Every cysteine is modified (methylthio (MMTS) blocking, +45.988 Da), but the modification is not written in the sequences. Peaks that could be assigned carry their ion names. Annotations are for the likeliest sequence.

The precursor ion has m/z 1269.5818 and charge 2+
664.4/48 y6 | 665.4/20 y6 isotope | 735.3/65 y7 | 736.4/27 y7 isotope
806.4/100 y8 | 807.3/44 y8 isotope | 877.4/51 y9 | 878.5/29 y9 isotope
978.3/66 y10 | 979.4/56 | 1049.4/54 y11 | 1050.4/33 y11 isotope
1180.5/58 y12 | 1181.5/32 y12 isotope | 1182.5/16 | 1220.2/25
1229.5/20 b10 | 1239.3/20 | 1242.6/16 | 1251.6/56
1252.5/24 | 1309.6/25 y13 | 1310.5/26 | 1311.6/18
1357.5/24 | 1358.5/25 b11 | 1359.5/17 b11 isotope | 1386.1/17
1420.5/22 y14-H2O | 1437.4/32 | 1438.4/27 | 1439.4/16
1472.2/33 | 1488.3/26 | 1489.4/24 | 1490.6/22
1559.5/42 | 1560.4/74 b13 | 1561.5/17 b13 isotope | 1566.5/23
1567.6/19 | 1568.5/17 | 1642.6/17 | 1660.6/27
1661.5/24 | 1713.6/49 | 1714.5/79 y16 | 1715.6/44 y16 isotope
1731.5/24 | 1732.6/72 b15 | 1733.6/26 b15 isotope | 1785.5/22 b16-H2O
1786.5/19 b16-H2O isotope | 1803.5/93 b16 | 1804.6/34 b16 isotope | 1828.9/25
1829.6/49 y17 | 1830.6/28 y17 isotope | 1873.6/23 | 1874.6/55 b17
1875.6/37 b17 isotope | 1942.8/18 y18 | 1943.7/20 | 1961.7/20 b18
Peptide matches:
1. LCYVALDFEQ(deam)EMATAAASTSLEK 50%
2. LCYVALDFEQEMATAAASTSLEK via the M+1 peak 35%
Either deamidation, or the instrument picked a heavier isotope.

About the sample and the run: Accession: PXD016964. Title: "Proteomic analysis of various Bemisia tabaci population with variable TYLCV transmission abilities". Species of origin: Bemisia tabaci. For digestion, trypsin was used. These spectra were measured on LTQ Orbitrap Velos. Fragment m/z values are accurate only to about 0.5.